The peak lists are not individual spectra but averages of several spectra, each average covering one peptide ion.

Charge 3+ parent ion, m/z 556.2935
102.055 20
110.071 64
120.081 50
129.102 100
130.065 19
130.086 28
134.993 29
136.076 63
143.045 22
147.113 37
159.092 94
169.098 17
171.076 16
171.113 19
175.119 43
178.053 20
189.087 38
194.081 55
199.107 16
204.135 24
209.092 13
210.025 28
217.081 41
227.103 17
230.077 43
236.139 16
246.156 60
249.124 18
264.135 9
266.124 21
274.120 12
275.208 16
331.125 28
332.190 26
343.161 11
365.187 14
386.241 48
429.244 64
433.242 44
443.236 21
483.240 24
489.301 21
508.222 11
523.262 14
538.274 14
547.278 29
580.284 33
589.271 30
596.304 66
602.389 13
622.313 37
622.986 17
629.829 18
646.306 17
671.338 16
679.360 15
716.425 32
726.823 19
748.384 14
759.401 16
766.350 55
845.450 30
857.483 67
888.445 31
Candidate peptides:
1. HQVASGANWNIDVKK, 99%
PTMs: none | Molecular formula: C73H115N23O22 | Intensity explained: 25% | Cleavages seen: 9 of 14 | Residues whose order the peaks leave open: H1-Q2, A4-S5, A7-W9, D12-V13
Matched peaks:
immonium H 110.07
y1-H2O 129.10
y1-NH3 130.09
y1 147.11
immonium W 159.09
b2 266.12
y2 275.21
internal NID 343.16
b3 365.19
y4 489.30
b5 523.26
b6 580.28
y5 602.39
y6 716.43

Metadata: The sample analysed here came from Escherichia coli. The data were collected using HCD fragmentation.